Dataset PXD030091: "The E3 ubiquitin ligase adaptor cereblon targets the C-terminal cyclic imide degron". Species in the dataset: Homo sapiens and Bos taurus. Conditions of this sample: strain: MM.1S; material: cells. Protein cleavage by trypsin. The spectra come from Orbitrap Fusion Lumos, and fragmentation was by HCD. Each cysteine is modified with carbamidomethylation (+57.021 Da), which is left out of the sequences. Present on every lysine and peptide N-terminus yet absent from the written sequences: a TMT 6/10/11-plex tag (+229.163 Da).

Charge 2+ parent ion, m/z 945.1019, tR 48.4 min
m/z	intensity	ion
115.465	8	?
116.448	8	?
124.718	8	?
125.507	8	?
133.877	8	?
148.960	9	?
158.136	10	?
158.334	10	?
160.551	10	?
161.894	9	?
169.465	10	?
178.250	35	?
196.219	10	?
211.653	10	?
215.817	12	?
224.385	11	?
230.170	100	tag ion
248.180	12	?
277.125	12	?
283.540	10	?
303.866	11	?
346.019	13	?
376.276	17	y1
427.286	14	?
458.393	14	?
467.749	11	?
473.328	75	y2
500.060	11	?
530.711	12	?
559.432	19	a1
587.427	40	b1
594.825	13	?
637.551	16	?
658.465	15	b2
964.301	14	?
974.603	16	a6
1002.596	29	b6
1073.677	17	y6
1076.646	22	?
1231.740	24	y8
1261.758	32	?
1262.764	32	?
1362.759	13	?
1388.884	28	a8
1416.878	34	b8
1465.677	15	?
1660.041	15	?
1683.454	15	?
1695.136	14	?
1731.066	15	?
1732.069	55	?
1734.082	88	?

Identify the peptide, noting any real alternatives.
KAASGEGKPK
Assignment confidence: almost certain